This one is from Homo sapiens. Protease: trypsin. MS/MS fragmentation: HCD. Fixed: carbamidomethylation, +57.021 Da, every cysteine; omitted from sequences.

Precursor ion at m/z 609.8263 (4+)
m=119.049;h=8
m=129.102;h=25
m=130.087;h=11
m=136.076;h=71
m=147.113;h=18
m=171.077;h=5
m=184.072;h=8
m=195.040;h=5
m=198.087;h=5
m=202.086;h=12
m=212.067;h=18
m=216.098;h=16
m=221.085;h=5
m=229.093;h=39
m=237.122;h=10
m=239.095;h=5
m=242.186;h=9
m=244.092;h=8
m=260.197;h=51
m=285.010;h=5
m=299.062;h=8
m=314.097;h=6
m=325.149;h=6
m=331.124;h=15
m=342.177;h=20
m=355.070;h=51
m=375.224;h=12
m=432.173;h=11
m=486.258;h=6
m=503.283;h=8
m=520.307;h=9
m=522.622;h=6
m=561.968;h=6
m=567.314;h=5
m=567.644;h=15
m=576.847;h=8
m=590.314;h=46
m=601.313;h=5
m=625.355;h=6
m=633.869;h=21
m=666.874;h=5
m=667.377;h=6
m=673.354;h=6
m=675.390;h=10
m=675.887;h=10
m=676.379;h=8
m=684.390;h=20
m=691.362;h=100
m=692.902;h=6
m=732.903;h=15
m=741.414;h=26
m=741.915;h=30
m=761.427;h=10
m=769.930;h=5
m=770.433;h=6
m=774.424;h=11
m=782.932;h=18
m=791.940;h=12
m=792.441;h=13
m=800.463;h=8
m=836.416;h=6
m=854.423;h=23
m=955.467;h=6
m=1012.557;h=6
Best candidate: NNLKGKRLDINTNTYTSQDLK
Match confidence: near certain, 99%
Modifications: none; Calculated mass: 2435.2769 Da; Precursor mass error: -0.3 ppm; Matched intensity: 76%; Backbone bonds with an ion: 14 of 20; Source protein: Nucleotide exchange factor SIL1 (SIL1, Q9H173); Residues whose order the peaks leave open: K4-D9
Fragment matches:
m=119.049;h=8 <unassigned>
m=129.102;h=25 <y1-18>
m=130.087;h=11 <y1-17>
m=136.076;h=71 <immonium Y>
m=147.113;h=18 <y1>
m=171.077;h=5 <unassigned>
m=184.072;h=8 <unassigned>
m=195.040;h=5 <unassigned>
m=198.087;h=5 <NT-18 internal>
m=202.086;h=12 <unassigned>
m=212.067;h=18 <b2-17>
m=216.098;h=16 <NT internal>
m=221.085;h=5 <unassigned>
m=229.093;h=39 <b2>
m=237.122;h=10 <unassigned>
m=239.095;h=5 <unassigned>
m=242.186;h=9 <y2-18>
m=244.092;h=8 <QD internal>
m=260.197;h=51 <y2>
m=285.010;h=5 <unassigned>
m=299.062;h=8 <unassigned>
m=314.097;h=6 <unassigned>
m=325.149;h=6 <b3-17>
m=331.124;h=15 <SQD internal>
m=342.177;h=20 <b3>
m=355.070;h=51 <unassigned>
m=375.224;h=12 <y3>
m=432.173;h=11 <TSQD internal>
m=486.258;h=6 <y4-17>
m=503.283;h=8 <y4>
m=520.307;h=9 <b9^2>
m=522.622;h=6 <unassigned>
m=561.968;h=6 <unassigned>
m=567.314;h=5 <unassigned>
m=567.644;h=15 <unassigned>
m=576.847;h=8 <b10^2>
m=590.314;h=46 <y5>
m=601.313;h=5 <unassigned>
m=625.355;h=6 <b11-17^2>
m=633.869;h=21 <b11^2>
m=666.874;h=5 <unassigned>
m=667.377;h=6 <unassigned>
m=673.354;h=6 <y6-18>
m=675.390;h=10 <b12-18^2>
m=675.887;h=10 <b12-18^2 M+1>
m=676.379;h=8 <unassigned>
m=684.390;h=20 <b12^2>
m=691.362;h=100 <y6>
m=692.902;h=6 <unassigned>
m=732.903;h=15 <b13-17^2>
m=741.414;h=26 <b13^2>
m=741.915;h=30 <b13^2 M+1>
m=761.427;h=10 <unassigned>
m=769.930;h=5 <unassigned>
m=770.433;h=6 <unassigned>
m=774.424;h=11 <unassigned>
m=782.932;h=18 <b14-18^2>
m=791.940;h=12 <b14^2>
m=792.441;h=13 <b14^2 M+1>
m=800.463;h=8 <unassigned>
m=836.416;h=6 <y7-18>
m=854.423;h=23 <y7>
m=955.467;h=6 <y8>
m=1012.557;h=6 <unassigned>